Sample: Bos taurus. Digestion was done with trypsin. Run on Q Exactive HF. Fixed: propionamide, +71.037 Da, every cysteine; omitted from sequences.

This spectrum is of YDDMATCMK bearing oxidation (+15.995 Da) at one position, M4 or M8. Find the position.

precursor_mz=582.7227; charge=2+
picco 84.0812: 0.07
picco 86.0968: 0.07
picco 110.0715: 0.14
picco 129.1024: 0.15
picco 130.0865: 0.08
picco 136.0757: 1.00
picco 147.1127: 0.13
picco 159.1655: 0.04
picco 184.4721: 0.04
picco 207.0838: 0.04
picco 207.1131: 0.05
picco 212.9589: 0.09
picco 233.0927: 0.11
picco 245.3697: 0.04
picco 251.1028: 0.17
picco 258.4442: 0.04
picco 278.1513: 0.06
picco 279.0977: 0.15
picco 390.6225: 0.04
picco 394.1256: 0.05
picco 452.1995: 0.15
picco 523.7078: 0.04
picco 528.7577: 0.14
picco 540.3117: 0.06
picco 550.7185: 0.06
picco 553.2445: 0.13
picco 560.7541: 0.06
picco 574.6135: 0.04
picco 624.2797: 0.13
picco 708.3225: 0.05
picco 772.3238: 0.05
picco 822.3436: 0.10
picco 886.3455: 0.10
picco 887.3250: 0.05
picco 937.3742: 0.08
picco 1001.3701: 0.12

The modification is placed on M4, which gives YDDM(+15.99)ATCMK. Checked against y3 at 452.1995, y4 at 553.2445 and y5 at 624.2797: M4 fits, no fit for M8.

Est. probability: 99%
Marked peaks:
84.08  Imm-K-NH3
129.10  y1-H2O
130.09  y1-NH3
136.08  Imm-Y
147.11  y1
251.10  a2
278.15  y2
279.10  b2
394.13  b3
452.20  y3
550.72  parent-CH4SO²⁺
553.24  y4
624.28  y5
822.34  y7-CH4SO
886.35  y7
937.37  y8-CH4SO
1001.37  y8